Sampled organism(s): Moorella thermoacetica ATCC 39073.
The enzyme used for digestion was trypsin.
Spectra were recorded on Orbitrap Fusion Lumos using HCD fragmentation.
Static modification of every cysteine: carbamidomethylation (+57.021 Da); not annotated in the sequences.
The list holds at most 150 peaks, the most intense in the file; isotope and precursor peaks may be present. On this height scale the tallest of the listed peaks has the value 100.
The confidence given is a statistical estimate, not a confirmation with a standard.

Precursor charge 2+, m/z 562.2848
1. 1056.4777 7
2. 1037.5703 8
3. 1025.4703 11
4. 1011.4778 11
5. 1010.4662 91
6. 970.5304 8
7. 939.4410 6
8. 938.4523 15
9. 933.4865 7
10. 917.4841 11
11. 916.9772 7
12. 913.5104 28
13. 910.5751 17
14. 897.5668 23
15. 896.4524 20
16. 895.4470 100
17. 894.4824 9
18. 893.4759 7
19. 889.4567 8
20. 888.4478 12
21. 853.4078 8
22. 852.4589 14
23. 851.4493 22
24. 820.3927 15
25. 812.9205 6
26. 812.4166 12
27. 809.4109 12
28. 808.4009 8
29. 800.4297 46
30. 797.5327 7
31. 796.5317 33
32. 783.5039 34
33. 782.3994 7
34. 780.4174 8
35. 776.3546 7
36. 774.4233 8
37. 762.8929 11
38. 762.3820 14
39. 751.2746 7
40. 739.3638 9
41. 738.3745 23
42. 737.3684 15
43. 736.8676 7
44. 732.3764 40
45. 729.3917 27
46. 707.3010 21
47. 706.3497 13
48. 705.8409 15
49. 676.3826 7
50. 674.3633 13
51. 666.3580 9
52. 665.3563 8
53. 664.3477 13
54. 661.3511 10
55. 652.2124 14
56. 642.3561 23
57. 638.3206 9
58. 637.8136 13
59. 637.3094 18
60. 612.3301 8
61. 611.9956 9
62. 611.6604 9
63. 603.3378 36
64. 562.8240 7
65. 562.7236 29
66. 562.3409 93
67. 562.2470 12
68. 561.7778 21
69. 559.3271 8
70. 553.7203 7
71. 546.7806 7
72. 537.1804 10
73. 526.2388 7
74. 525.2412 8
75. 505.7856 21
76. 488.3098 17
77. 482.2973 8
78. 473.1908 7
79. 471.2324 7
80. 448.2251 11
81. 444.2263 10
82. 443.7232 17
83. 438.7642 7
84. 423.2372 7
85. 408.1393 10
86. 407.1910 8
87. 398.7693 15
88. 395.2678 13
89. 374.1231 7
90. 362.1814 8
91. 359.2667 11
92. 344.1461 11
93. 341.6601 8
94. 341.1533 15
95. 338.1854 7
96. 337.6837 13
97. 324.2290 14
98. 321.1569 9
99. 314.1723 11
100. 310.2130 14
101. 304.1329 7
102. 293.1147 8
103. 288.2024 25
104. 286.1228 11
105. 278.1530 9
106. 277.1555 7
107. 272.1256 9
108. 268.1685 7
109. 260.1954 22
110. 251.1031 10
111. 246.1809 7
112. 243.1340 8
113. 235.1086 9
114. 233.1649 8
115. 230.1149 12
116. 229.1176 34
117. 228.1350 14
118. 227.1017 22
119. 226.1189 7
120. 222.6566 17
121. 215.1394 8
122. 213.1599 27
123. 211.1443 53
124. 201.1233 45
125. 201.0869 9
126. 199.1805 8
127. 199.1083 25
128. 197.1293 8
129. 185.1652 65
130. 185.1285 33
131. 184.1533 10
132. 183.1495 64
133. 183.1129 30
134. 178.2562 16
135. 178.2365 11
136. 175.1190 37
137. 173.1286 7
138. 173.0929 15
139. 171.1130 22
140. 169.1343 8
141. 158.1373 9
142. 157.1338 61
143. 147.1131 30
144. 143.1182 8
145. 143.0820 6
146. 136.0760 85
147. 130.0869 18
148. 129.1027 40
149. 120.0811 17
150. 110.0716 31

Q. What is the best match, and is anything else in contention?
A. LDYEDEVLK
Conf.: high, 90%

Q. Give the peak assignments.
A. 129.1027 [y1-H2O] | 130.0869 [y1-NH3] | 136.0760 [imm. Y] | 147.1131 [y1] | 201.1233 [a2] | 229.1176 [b2] | 260.1954 [y2] | 344.1461 [internal DEV] | 359.2667 [y3] | 374.1231 [internal EDE] | 408.1393 [internal DYE] | 448.2251 [y7++] | 473.1908 [internal EDEV] | 488.3098 [y4] | 537.1804 [internal YEDE] | 603.3378 [y5] | 732.3764 [y6] | 895.4470 [y7] | 896.4524 [y7 13C] | 1010.4662 [y8] | 1011.4778 [y8 13C]

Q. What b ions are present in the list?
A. b2.

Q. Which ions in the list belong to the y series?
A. y1, y2, y3, y4, y5, y6, y7 and y8.

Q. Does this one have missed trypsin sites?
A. None present.

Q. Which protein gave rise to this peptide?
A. DNA polymerase beta (Moth_1748, Q2RHP0), residues 496 to 504; it is shared, with other genes numbering 1.